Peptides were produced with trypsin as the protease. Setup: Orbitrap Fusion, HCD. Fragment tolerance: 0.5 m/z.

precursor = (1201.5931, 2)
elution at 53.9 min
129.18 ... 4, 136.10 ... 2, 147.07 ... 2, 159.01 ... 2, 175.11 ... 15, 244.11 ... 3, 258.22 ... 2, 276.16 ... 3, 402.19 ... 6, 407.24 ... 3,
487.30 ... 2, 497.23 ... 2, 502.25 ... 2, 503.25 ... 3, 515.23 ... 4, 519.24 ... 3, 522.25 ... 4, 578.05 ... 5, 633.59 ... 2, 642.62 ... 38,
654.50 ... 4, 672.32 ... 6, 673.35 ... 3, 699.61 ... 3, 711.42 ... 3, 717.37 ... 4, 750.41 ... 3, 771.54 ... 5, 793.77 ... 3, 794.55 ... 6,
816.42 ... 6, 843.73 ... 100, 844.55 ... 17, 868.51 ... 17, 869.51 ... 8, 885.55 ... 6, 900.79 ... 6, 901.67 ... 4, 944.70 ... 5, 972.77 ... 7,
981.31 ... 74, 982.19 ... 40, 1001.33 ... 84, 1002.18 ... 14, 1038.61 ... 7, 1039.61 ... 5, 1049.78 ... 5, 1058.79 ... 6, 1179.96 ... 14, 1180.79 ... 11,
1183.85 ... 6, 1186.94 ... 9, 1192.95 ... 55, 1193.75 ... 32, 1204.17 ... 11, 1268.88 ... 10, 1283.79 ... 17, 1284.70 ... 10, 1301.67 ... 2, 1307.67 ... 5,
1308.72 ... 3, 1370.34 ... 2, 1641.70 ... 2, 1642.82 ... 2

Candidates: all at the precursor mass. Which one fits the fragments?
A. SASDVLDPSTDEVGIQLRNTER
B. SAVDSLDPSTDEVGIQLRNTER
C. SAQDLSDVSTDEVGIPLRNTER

Result: C, SAQDLSDVSTDEVGIPLRNTER.

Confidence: 99%
Fragment assignments: 175.11 -> y1, 519.24 -> y4, 1283.79 -> y11, 642.62 -> y11 2+, 750.41 -> y13 2+, 843.73 -> y15 2+, 944.70 -> y17 2+, 1001.33 -> y18 2+, 1058.79 -> y19 2+, 159.01 -> b2, 402.19 -> b4, 515.23 -> b5, 717.37 -> b7, 816.42 -> b8, 502.25 -> y4-NH3, 771.54 -> y6-NH3, 868.51 -> y7-NH3, 1038.61 -> y9-NH3, 497.23 -> b5-H2O, 487.30 -> a5, 1192.95 -> parent-H2O 2+, 869.51 -> y7-NH3 13C, 1039.61 -> y9-NH3 13C, 1284.70 -> y11 13C